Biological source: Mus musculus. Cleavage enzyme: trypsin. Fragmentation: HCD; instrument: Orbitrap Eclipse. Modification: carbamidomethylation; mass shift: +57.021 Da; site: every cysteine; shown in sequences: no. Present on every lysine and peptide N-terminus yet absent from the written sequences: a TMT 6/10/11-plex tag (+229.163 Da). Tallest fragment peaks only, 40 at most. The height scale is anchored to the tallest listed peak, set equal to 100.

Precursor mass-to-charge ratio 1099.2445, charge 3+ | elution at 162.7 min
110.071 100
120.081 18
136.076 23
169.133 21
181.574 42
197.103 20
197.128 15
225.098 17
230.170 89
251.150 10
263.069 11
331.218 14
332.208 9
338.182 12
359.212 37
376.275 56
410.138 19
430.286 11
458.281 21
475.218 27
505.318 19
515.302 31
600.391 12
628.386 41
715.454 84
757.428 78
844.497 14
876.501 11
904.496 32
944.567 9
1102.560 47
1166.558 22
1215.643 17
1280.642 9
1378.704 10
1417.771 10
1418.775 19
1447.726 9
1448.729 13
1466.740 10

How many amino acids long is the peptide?
Peptide length = 24 residues.

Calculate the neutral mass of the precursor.
3294.712 Da [(m/z − 1.00728) × 3].

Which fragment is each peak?
* 376.275 = y1 +K
* 505.318 = y2 +E
* 715.454 = y4 +PL
* 844.497 = y5 +E
* 1417.771 = y10
* 359.212 = b1 +E
* 458.281 = b2 +V
* 515.302 = b3 +G
* 628.386 = b4 +I
* 757.428 = b5 +E
* 904.496 = b6 +F
* 1166.558 = b8 +M(ox)D
* 600.391 = y3-H2O
* 1102.560 = b8-CH4SO
* 1215.643 = b9-CH4SO
* 1378.704 = b10-CH4SO
* 331.218 = a1
* 430.286 = a2
* 876.501 = a6
* 169.133 = internal VP-CO
* 197.103 = internal SH-CO
* 197.128 = internal VP
* 225.098 = internal SH
* 251.150 = internal HL
* 263.069 = internal M(ox)D
* 338.182 = internal SHL
* 410.138 = internal FM(ox)D
* 475.218 = internal PVYD
* 110.071 = immonium H
* 120.081 = immonium F
* 136.076 = immonium Y
* 230.170 = whole tag

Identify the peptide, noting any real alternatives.
EVGIEFM(ox)DLYSHLVPVYDVEPLEK, almost certain, 99%

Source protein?
Pre-mRNA-processing-splicing factor 8 (Prpf8, Q99PV0), residues 893 to 916.

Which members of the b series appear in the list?
b1, b2, b3, b4, b5, b6 and b8.

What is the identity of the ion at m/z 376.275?
The signal at m/z 376.275 is annotated y1: the last residue (K), charge 1+.